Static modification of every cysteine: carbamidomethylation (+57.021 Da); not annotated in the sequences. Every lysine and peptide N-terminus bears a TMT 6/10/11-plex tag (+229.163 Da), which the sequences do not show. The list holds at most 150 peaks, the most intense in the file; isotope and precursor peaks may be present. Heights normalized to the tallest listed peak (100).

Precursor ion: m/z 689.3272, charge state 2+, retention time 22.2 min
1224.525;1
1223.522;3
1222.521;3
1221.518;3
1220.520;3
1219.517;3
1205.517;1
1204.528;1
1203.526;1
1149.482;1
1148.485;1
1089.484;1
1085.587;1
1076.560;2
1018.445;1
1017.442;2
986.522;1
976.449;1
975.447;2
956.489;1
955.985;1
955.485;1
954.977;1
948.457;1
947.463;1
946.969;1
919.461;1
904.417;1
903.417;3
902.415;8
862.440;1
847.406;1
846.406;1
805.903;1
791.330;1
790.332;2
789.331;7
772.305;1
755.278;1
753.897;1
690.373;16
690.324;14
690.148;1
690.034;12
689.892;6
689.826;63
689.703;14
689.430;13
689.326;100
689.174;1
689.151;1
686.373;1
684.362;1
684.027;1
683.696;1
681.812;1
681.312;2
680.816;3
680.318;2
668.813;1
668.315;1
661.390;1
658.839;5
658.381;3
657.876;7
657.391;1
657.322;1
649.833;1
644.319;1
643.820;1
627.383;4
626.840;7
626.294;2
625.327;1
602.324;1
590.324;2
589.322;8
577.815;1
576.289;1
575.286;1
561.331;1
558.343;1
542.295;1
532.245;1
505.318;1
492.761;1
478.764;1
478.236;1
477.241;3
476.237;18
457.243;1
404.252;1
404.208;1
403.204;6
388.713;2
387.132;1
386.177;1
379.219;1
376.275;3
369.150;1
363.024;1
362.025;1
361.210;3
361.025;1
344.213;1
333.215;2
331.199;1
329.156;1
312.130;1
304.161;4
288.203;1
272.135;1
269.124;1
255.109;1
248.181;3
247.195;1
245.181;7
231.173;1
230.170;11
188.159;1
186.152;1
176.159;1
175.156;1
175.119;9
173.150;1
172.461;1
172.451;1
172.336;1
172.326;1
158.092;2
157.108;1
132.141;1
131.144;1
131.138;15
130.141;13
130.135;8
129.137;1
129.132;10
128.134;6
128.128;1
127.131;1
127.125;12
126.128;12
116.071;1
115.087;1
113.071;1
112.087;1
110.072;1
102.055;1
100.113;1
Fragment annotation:
175.119	y1 +R
403.204	y4 +GGN
532.245	y5 +E
789.331	y7 +PC
902.415	y8 +I
1017.442	y9 +D
361.210	b1 +M
476.237	b2 +D
589.322	b3 +I
686.373	b4 +P
846.406	b5 +C
975.447	b6 +E
1089.484	b8 +GG
1203.526	b9 +N
157.108	y1-H2O
158.092	y1-NH3
272.135	y2-NH3
329.156	y3-NH3
386.177	y4-NH3
772.305	y7-NH3
333.215	a1
561.331	a3
658.381	a4
680.318	parent-H2O++
680.816	parent-NH3++
689.326	parent++
387.132	int. PCE
102.055	immonium E
112.087	immonium R-NH3
230.170	cleaved tag
126.128	tag reporter
127.125	tag reporter
127.131	tag reporter
128.128	tag reporter
128.134	tag reporter
129.132	tag reporter
129.137	tag reporter
130.135	tag reporter
130.141	tag reporter
131.138	tag reporter
131.144	tag reporter
132.141	tag reporter iso1
231.173	cleaved tag iso1
404.208	y4 iso1
477.241	b2 iso1
590.324	b3 iso1
681.312	parent-NH3++ iso1
681.812	parent-NH3++ iso2
689.826	parent++ iso1
790.332	y7 iso1
791.330	y7 iso2
847.406	b5 iso1
903.417	y8 iso1
904.417	y8 iso2
976.449	b6 iso1
1018.445	y9 iso1
1204.528	b9 iso1
Assignment: MDIPCEGGNR
How sure: 99%
Mods: only the fixed ones
Molecular formula: C52[13C]4H93N16[15N]O19S2
Calculated mass: 1376.6380 Da
Bonds covered: 8 of 9
Protein match: Adenylyl-sulfate reductase subunit beta (aprB, A0A6P1ZM66)
Specificity: one end was not made by the enzyme
Order not shown by the fragments: none

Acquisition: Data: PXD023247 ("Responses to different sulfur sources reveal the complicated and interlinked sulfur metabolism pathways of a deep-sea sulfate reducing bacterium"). Organism of origin: Oceanidesulfovibrio marinus. The sample: run type: fraction series; strain: CS1; material: cells. Protein cleavage by trypsin. Instrument: Q Exactive Plus (fragmentation by HCD).